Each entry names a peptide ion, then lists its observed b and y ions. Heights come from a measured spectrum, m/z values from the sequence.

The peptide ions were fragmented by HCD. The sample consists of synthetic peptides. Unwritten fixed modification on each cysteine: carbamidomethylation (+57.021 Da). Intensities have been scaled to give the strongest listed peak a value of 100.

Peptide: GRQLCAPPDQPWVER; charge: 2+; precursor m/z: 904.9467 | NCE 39
175.12 82 y1
214.13 30 b2
304.16 8 y2
342.19 11 b3
392.20 12 b7^2+
562.27 13 b10^2+
562.28 13 y9^2+
615.30 15 b5
686.34 69 b6
686.36 69 y5
783.39 6 b7
798.39 9 y13^2+
814.42 83 y6
929.45 13 y7
995.47 100 b9
1026.50 8 y8
1123.53 59 b10
1123.55 59 y9
1194.59 14 y10
1354.62 9 y11

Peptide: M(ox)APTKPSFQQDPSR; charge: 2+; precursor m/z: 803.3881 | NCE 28
175.12 3 y1
219.08 9 b2
316.13 3 b3
359.20 64 y3
417.18 4 b4
474.23 2 y4
545.28 4 b5
595.30 9 y10^2+
602.29 3 y5
694.35 71 y12^2+
729.87 4 y13^2+
730.35 7 y6
877.42 3 y7
964.45 4 y8
1061.50 100 y9
1189.60 6 y10
1247.57 23 b11
1290.64 3 y11
1387.70 14 y12

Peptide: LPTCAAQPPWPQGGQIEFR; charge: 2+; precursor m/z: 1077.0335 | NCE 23
175.12 4 y1
211.14 1 b2
322.19 5 y2
451.23 4 y3
472.22 1 b4
543.26 5 b5
564.31 1 y4
614.30 9 b6
706.36 17 y12^2+
742.36 100 b7
749.39 1 y6
806.42 4 y7
839.41 6 b8
921.44 1 y16^2+
971.97 2 y17^2+
1020.49 4 y18^2+
1031.53 32 y9
1122.54 19 b10
1314.66 8 y11
1411.71 75 y12
1539.77 4 y13
1610.81 1 y14

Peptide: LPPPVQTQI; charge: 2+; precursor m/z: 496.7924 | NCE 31
132.10 100 y1
211.14 67 b2
260.16 22 y2
308.20 20 b3
405.25 20 b4
504.32 80 b5
632.38 77 b6
782.44 53 y7
861.48 36 b8

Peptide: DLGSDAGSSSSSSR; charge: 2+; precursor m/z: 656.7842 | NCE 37
175.12 13 y1
229.12 41 b2
286.14 26 b3
523.25 21 y5
610.28 26 y6
697.31 28 y7
754.33 100 y8
825.37 56 y9
940.40 37 y10
1027.43 19 y11
1084.45 54 y12

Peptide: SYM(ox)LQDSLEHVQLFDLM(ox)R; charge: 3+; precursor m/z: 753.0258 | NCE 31
175.12 63 y1
251.10 39 b2
398.14 94 b3
435.24 36 y3
511.22 23 b4
550.27 31 y4
587.81 32 y9^2+
652.33 14 y10^2+
697.33 58 y5
752.38 22 y12^2+
809.90 77 y13^2+
810.42 100 y6
873.93 51 y14^2+
930.47 88 y15^2+
938.48 50 y7
1003.99 18 y16^2+
1037.54 51 y8
1174.60 14 y9

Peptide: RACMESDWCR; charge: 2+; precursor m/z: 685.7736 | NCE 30
175.12 20 y1
521.23 90 y3
648.26 14 b5
723.29 10 y5
850.32 100 b7
983.37 4 y7
1036.40 13 b8
1196.43 10 b9
1214.44 13 y9

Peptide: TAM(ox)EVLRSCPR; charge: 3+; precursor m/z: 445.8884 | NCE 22
173.09 16 b2
175.12 1 y1
272.17 1 y2
320.13 1 b3
338.17 2 y5^2+
394.71 4 y6^2+
409.22 1 b7^2+
444.25 6 y7^2+
449.17 1 b4
508.77 22 y8^2+
519.23 1 y4
548.24 1 b5
582.29 100 y9^2+
617.81 25 y10^2+

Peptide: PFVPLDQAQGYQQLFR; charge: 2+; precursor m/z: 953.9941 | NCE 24
175.12 7 y1
245.13 84 b2
322.19 7 y2
344.20 60 b3
435.27 4 y3
441.25 3 b4
554.33 4 b5
563.33 5 y4
669.36 10 b6
691.39 6 y5
782.40 100 y13^2+
797.42 3 b7
831.93 22 y14^2+
854.45 3 y6
868.46 4 b8
911.47 16 y7
996.51 3 b9
1039.53 11 y8
1110.57 10 y9
1216.60 1 b11
1238.63 13 y10
1353.65 9 y11
1466.74 3 y12
1563.79 49 y13
1585.80 1 b14
1662.86 2 y14

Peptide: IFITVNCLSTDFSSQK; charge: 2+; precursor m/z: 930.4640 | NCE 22
147.11 8 y1
261.16 65 b2
275.17 6 y2
362.20 21 y3
374.24 27 b3
449.24 26 y4
475.29 24 b4
574.36 25 b5
596.30 15 y5
643.79 6 y11^2+
688.40 11 b6
693.32 4 y12^2+
711.33 16 y6
743.85 22 y13^2+
800.39 57 y14^2+
812.38 22 y7
848.43 12 b7
873.92 10 y15^2+
899.41 60 y8
961.52 10 b8
1012.49 28 y9
1048.55 4 b9
1149.60 1 b10
1172.53 30 y10
1264.62 6 b11
1286.57 100 y11
1385.64 25 y12
1411.69 5 b12
1486.68 45 y13
1498.72 3 b13
1599.77 10 y14
1713.82 2 b15
1746.84 1 y15

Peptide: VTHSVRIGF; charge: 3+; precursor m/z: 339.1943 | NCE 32
166.09 11 y1
223.11 5 y2
336.19 1 y3
340.70 3 b6^2+
408.23 22 y7^2+
458.75 4 y8^2+
492.29 8 y4
591.36 16 y5
678.39 100 y6
680.38 4 b6
815.45 3 y7

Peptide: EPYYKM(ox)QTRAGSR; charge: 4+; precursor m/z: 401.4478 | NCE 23
175.12 9 y1
324.18 7 y6^2+
350.85 52 y9^3+
388.21 14 y7^2+
390.17 4 b3
405.21 100 y10^3+
459.56 91 y11^3+
461.73 17 y8^2+
491.91 5 y12^3+
525.78 13 y9^2+
607.31 4 y10^2+